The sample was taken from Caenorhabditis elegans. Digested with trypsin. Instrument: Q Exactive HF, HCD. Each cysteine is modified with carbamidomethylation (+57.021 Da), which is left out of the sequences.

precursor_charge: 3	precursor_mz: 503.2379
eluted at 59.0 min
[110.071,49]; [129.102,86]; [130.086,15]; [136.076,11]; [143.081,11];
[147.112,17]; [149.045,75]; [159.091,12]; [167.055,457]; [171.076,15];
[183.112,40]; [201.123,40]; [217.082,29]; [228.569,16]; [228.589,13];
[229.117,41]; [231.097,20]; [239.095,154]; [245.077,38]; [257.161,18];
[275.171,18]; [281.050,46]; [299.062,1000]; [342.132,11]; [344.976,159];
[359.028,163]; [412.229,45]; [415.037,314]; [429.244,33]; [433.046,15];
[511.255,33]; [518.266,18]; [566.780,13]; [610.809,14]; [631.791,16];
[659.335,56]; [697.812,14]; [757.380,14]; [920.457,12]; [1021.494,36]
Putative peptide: LDEETEELHHQK
Confidence: fairly confident, 90%
Calculated monoisotopic mass: 1506.6951 Da | Matched intensity: 14% | Bonds covered: 7 of 11 | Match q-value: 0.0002 | Taxon: Caenorhabditis elegans | Residues the ladder does not order: E6-H9
Peak identities:
y1	147.11
y2	275.17
y3	412.23
y7	920.46
y8	1021.49
y8(2+)	511.26
y11(2+)	697.81
b2	229.12
y1-18	129.10
y1-17	130.09
y2-18	257.16
y10-17(2+)	631.79
a2	201.12
immonium H	110.07